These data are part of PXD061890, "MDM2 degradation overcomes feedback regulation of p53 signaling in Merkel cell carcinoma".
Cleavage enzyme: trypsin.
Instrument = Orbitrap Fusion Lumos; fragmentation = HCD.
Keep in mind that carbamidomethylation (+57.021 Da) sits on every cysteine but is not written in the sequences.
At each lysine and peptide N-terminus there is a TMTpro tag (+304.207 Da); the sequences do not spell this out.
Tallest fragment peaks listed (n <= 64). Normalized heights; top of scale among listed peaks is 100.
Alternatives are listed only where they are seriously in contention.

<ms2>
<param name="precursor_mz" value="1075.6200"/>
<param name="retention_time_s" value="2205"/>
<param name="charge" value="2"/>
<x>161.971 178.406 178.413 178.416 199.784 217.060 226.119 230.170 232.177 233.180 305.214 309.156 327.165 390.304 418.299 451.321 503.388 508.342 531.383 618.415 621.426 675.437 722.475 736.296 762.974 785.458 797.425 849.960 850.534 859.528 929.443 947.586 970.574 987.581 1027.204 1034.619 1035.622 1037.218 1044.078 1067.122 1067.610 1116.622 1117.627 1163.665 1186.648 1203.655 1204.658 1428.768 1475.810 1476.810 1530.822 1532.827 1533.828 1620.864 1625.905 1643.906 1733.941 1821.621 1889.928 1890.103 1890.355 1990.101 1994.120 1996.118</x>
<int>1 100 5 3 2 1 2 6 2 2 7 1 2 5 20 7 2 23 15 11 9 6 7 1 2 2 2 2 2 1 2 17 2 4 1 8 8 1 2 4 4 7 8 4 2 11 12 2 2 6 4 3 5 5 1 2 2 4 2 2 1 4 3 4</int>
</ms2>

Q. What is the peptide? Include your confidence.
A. LLSGPSQESPQTLGK
Conf.: 0.99

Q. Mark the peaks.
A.
508.342 → y2
418.299 → b1
947.586 → y6
531.383 → b2
1204.658 → b9 M+1
1203.655 → b9
618.415 → b3
621.426 → y3
1035.622 → y7 M+1
1034.619 → y7
1117.627 → b8 M+1
305.214 → tag ion
722.475 → y4
451.321 → y1
1116.622 → b8
675.437 → b4
390.304 → a1
1533.828 → y12 M+1
987.581 → b7
1163.665 → y8
1532.827 → y12
1475.810 → y11
327.165 → int(PQT)
850.534 → y5
1428.768 → b11
226.119 → int(PQ)
503.388 → a2
859.528 → b6
309.156 → int(PQT-H2O)

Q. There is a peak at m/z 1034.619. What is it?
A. The signal at m/z 1034.619 corresponds to y7, namely the last 7 residues (SPQTLGK), charge 1+.

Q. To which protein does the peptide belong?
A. DNA-binding protein REPIN1 (REPIN1, Q9BWE0), residues 19 to 33.

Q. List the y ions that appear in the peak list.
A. y1, y2, y3, y4, y5, y6, y7, y8, y11 and y12.